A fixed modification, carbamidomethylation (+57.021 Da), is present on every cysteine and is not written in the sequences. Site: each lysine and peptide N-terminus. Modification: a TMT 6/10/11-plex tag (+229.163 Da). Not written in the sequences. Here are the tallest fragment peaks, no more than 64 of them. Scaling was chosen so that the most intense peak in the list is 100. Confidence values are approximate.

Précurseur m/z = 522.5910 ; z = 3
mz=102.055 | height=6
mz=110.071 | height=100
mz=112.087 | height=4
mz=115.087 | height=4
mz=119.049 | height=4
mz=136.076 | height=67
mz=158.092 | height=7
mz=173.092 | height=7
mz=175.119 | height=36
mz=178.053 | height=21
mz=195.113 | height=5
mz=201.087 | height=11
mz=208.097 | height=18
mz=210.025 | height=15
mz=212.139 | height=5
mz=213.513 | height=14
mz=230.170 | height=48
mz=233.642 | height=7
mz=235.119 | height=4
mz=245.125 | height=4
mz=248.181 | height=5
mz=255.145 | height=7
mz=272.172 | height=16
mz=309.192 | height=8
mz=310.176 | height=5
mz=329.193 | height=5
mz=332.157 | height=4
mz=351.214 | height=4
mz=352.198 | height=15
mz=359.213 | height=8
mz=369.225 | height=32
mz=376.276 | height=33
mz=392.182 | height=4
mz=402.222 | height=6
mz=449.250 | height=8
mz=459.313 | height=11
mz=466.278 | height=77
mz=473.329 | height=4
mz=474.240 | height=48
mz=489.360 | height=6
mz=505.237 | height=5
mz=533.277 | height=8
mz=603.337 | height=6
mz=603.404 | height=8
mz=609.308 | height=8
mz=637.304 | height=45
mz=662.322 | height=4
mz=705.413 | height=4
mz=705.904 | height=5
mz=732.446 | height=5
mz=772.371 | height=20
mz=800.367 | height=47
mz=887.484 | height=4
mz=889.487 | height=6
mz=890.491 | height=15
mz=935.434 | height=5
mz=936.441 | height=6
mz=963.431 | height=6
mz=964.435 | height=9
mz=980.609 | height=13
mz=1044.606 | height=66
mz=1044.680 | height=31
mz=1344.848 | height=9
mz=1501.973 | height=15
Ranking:
- EDYYYHPPPR - very strong, 99%
Modifications: only the fixed ones; Elemental formula: C71[13C]4H101N16[15N]O20; Calculated monoisotopic mass: 1564.7513 Da; Precursor mass error: -0.1 ppm; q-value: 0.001; From protein: Heterogeneous nuclear ribonucleoprotein R (HNRNPR, O43390); Location: 432-441; Measured neutral mass: 1564.751 Da
Identified fragments: 175.119 [y1], 272.172 [y2], 369.225 [y3], 466.278 [y4], 233.642 [y4²⁺], 603.337 [y5], 359.213 [b1], 474.240 [b2], 637.304 [b3], 800.367 [b4], 963.431 [b5], 158.092 [y1-NH3], 255.145 [y2-NH3], 351.214 [y3-H2O], 352.198 [y3-NH3], 449.250 [y4-NH3], 609.308 [a3], 772.371 [a4], 935.434 [a5], 195.113 [int PP], 235.119 [int HP], 102.055 [imm. E], 110.071 [imm. H], 112.087 [imm. R-NH3], 136.076 [imm. Y], 230.170 [tag ion]

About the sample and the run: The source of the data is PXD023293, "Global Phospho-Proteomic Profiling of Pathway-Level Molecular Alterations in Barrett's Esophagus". The sample was obtained from Homo sapiens. The protease used was trypsin. Instrument = Q Exactive HF-X. Multiply charged fragments may be listed at their singly charged m/z, since the data were charge-deconvoluted.